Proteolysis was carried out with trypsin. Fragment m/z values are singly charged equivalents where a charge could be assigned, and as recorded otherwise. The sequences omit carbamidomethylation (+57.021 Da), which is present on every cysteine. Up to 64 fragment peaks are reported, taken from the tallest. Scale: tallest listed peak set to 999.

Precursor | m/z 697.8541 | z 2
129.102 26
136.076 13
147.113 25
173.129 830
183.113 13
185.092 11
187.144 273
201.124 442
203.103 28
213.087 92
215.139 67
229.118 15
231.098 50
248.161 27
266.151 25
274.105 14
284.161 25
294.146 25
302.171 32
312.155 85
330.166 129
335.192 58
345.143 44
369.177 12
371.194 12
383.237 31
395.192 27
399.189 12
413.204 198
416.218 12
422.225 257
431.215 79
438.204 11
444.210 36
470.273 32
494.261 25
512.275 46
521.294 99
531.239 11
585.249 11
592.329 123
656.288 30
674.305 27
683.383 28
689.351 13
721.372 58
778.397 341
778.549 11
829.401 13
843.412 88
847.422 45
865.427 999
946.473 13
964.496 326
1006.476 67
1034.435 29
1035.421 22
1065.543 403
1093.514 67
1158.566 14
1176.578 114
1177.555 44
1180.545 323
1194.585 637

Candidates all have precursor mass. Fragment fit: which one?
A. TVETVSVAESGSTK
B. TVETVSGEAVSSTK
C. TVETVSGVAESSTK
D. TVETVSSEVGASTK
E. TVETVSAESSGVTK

Select B (TVETVSGEAVSSTK).

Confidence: very strong, 99%
Interpreted peaks: 129.102 (y1-H2O) | 147.113 (y1) | 173.129 (a2) | 183.113 (b2-H2O) | 201.124 (b2) | 203.103 (internal ET-CO) | 213.087 (internal ET-H2O) | 229.118 (internal VE) | 231.098 (internal ET) | 248.161 (y2) | 274.105 (internal SGE) | 302.171 (a3) | 312.155 (b3-H2O) | 330.166 (b3) | 335.192 (y3) | 345.143 (internal SGEA) | 413.204 (b4-H2O) | 422.225 (y4) | 431.215 (b4) | 512.275 (b5-H2O) | 521.294 (y5) | 592.329 (y6) | 721.372 (y7) | 778.397 (y8) | 847.422 (y9-H2O) | 865.427 (y9) | 964.496 (y10) | 1065.543 (y11) | 1176.578 (y12-H2O) | 1177.555 (y12-NH3) | 1194.585 (y12)